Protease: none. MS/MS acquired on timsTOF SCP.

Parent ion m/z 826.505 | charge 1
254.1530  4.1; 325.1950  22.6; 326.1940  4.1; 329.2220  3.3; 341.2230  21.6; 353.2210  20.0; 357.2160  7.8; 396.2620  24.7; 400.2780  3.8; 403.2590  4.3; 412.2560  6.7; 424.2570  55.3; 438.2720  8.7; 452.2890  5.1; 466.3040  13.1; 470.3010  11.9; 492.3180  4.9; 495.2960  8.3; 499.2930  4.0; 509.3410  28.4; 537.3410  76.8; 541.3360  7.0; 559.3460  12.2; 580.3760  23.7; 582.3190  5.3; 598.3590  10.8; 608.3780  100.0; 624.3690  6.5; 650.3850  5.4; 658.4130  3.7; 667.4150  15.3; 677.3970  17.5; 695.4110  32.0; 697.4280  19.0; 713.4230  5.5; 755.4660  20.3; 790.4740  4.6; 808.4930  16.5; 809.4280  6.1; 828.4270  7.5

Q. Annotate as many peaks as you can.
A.
608.3780 → b7
537.3410 → b6
424.2570 → b5
695.4110 → b8
509.3410 → a6
396.2620 → a5
580.3760 → a7
341.2230 → internal GVLA
755.4660 → y8
353.2210 → internal PVGV
677.3970 → b8-H2O
808.4930 → precursor-H2O
667.4150 → a8
466.3040 → internal PVGVL
559.3460 → y6
541.3360 → y6-H2O
403.2590 → y4
254.1530 → internal PVG
658.4130 → y7

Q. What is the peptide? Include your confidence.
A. APVGVLASL (confidence 99%)

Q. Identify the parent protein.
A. Neurobeachin-like protein 2 (NBEAL2, Q6ZNJ1), residues 1511 to 1519.

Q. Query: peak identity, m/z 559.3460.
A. m/z 559.3460 is assigned as y6, that is, the last 6 residues (GVLASL), charge 1+.